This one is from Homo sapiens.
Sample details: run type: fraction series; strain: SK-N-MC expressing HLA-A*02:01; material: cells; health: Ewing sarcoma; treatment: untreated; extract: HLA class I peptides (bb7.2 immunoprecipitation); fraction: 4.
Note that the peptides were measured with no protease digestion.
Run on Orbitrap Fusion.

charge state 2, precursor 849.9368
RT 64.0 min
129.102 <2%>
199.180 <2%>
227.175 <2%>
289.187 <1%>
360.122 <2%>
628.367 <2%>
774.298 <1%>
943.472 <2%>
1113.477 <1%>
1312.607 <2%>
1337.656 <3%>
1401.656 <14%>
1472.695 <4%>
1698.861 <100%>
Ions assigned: {"y3 +KAA": 289.187, "y6 +PLE": 628.367, "y9 +GEE": 943.472, "y13": 1401.656, "y14 +A": 1472.695, "b2 +LL": 227.175, "y13-64": 1337.656, "a2": 199.180, "parent": 1698.861}
Interpretation: LLAPM(ox)DVGEEPLEKAA (probable)
Monoisotopic mass: 1697.8546 Da
Mass error: +2.6 ppm
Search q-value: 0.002
Measured neutral mass: 1697.859 Da